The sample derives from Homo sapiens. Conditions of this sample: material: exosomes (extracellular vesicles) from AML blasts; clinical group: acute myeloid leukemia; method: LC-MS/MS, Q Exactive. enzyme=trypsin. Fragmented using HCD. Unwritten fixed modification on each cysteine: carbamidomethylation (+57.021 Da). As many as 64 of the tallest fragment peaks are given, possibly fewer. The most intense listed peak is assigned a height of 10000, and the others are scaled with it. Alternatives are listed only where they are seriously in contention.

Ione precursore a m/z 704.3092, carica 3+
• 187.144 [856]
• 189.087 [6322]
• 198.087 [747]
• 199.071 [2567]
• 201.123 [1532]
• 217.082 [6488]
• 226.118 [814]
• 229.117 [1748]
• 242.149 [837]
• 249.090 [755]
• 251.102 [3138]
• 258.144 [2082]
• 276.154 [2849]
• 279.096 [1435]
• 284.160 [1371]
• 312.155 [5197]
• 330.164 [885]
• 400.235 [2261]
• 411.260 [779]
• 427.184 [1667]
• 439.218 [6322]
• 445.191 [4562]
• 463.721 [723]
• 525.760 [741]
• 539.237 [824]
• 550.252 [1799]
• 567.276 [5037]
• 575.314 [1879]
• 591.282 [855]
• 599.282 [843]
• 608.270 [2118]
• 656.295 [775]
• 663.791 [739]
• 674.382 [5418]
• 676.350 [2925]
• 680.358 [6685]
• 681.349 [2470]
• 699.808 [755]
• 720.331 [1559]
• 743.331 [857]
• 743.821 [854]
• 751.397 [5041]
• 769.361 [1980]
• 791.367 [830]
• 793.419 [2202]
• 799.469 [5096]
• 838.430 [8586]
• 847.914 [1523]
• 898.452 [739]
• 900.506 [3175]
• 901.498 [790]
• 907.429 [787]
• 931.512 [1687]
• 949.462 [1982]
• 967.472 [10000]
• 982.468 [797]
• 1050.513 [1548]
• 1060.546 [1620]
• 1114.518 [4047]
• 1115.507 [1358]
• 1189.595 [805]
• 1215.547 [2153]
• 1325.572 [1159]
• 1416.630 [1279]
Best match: DTLDYSSNTM[+15.9949]ESALQYEK
Confidence: confident
Calculated monoisotopic mass: 2109.9048 Da
Mass error: +0.4 ppm
Intensity explained: 66%
Backbone bonds with an ion: 13 of 17
Protein: Cysteine--tRNA ligase, cytoplasmic (CARS1, P49589)
Precursor neutral mass: 2109.906 Da
Ion assignments: 967.472 [y(8)]; 838.430 [y(7)]; 680.358 [y(5)]; 217.082 [b(2)]; 189.087 [a(2)]; 439.218 [y(3)]; 312.155 [b(3)-H2O]; 751.397 [y(6)]; 567.276 [y(4)]; 445.191 [b(4)]; 1114.518 [y(9)]; 251.102 [int YS]; 276.154 [y(2)]; 199.071 [b(2)-H2O]; 1215.547 [y(10)]; 258.144 [y(2)-H2O]; 949.462 [y(8)-H2O]; 550.252 [y(4)-NH3]; 229.117 [int LD]; 427.184 [b(4)-H2O]; 1050.513 [y(9)-CH4SO]; 201.123 [int LD-CO]; 279.096 [int DY]; 1416.630 [y(12)]; 330.164 [b(3)]; 743.331 [y(13)-H2O++]; 743.821 [y(13)-NH3++]; 599.282 [y(10)-H2O++]; 242.149 [int LQ]; 656.295 [y(11)-H2O++]; 249.090 [int TM[+15.9949]]; 699.808 [y(12)-H2O++]